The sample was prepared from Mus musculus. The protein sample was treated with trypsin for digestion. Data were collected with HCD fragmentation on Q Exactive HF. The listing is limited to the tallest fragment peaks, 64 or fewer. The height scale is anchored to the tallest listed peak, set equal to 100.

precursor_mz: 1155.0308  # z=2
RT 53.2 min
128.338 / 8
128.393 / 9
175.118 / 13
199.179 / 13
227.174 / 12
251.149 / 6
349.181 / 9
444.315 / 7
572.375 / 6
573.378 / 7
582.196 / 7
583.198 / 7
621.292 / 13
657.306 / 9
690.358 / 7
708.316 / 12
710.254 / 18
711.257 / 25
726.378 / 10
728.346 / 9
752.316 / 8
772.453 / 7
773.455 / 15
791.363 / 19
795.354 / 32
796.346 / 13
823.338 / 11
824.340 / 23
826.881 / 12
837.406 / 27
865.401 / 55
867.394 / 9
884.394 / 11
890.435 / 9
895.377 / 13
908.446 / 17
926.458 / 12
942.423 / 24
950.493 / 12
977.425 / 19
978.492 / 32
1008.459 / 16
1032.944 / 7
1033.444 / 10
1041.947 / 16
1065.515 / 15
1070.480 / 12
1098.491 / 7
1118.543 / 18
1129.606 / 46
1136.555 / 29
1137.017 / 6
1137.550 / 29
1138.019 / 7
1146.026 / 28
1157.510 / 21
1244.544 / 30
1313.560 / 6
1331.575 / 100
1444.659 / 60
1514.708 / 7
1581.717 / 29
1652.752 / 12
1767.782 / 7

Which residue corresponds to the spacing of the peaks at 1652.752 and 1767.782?
Here the gap is 115.030, a match for aspartate (D) with its residue mass of 115.027.

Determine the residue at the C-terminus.
Arginine, i.e. R.

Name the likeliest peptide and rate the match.
LLEGEDAHLSSSQFSSGSQSSR
Est. probability: 99%

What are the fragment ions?
1331.58  y13
1444.66  y14
865.40  b8
795.35  y8
978.49  b9
1244.54  y12
1581.72  y15
1146.03  prec-H2O^2+
837.41  a8
942.42  y9
1157.51  y11
977.43  y19^2+
791.36  y15^2+
1041.95  y20^2+
1065.52  b10
175.12  y1
199.18  a2
621.29  y6
1652.75  y16
1070.48  y10
227.17  b2
950.49  a9
826.88  y16^2+
884.39  y17^2+
1033.44  y20-H2O^2+ M+1
728.35  b7
349.18  y3
657.31  b6
1767.78  y17
1514.71  b14
1098.49  y21^2+
1032.94  y20-H2O^2+
1313.56  y13-H2O
251.15  int HL